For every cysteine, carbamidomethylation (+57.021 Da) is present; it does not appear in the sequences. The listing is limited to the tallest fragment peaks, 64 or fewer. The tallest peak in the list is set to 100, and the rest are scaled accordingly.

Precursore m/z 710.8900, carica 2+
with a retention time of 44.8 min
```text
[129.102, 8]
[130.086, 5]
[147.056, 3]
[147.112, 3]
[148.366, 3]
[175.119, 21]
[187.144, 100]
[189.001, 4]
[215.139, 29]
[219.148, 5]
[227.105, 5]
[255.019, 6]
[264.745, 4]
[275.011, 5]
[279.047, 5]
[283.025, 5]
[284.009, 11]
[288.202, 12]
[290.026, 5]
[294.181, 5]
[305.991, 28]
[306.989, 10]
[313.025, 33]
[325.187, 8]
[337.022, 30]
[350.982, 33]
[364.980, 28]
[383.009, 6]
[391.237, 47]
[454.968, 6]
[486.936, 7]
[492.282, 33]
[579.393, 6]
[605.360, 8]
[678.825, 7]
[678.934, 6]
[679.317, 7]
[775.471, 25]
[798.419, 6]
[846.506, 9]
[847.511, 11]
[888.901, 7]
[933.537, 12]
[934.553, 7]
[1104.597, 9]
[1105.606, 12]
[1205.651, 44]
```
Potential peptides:
1. TITGNSAAVITPFK at M+1 85%
2. TITGN(+0.98)SAAVITPFK 5%
Elemental formula: C64H106N16O20
Share of listed intensity explained: 52%
Taxon: Homo sapiens
Marked peaks (first sequence):
129.102: y1-H2O
130.086: y1-NH3
147.112: y1
187.144: a2
215.139: b2
294.181: y2
391.237: y3
492.282: y4
605.360: y5
775.471: y7
846.506: y8
847.511: y8 isotope
933.537: y9
1104.597: y11
1105.606: y11 isotope
1205.651: y12

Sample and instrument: The sample under study is from Homo sapiens. Digestion was done with trypsin. Fragmentation | HCD.